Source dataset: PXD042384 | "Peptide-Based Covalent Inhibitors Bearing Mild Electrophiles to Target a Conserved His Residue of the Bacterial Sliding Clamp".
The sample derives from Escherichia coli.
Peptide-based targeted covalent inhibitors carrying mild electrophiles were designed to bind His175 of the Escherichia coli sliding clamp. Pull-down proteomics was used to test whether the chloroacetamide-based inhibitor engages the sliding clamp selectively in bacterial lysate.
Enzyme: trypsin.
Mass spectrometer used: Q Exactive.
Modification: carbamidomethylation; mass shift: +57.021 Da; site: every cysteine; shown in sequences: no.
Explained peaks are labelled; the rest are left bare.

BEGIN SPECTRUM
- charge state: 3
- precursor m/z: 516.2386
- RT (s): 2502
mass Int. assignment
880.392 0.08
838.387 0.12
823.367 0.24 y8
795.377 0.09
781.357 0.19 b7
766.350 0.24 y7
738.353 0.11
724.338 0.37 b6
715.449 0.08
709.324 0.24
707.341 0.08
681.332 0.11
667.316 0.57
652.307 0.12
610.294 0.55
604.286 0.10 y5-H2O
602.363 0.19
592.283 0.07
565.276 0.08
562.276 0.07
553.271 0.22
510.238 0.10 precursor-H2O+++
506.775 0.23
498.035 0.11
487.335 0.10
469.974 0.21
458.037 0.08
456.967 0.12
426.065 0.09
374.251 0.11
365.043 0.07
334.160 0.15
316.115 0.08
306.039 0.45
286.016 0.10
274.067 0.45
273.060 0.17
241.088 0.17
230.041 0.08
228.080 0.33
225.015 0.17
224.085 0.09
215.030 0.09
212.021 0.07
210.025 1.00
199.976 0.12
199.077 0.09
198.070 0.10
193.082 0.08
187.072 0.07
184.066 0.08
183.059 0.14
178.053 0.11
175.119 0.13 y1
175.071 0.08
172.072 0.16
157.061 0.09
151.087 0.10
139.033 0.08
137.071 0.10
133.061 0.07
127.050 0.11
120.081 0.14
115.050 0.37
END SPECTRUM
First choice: YGPYRSGSGWSSSR
ID confidence: long shot
Measured neutral mass: 1545.694 Da